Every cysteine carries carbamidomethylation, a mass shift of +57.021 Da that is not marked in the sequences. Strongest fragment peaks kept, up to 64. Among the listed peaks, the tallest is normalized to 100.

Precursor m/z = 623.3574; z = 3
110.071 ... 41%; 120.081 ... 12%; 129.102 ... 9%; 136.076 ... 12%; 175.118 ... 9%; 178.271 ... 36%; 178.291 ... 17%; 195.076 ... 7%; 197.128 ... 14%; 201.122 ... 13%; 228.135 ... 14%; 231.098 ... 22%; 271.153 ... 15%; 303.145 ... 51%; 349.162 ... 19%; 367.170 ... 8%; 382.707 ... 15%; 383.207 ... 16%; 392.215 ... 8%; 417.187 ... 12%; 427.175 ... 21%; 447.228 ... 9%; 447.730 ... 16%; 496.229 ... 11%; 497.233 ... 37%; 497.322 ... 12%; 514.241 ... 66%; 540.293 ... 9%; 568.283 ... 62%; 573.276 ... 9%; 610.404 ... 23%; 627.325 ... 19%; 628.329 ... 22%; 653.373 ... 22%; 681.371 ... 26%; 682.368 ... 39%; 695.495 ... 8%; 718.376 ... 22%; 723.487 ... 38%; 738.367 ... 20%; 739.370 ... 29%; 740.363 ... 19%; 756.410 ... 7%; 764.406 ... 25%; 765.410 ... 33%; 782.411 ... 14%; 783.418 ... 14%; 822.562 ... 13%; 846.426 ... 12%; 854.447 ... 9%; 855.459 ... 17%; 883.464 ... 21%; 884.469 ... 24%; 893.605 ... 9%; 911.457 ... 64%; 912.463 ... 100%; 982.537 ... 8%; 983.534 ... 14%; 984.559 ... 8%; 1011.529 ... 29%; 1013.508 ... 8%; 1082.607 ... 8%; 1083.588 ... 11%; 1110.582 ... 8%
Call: RLNIIIVAEGAIDTQNK
Posterior probability: 75%
Observed mass: 1867.050 Da
Fragment assignments:
303.145	y5++
718.376	y6+
846.426	y8+
497.322	b4+
610.404	b5+
723.487	b6+
822.562	b7+
893.605	b8+
129.102	y1-H2O+
695.495	a6+

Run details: Taxon: Homo sapiens. Sample details: material: conditioned medium; strain: leader subpopulation. Proteins were cut into peptides with trypsin. Instrument = Thermo Orbitrap Fusion Lumos Tribrid; fragmentation = HCD.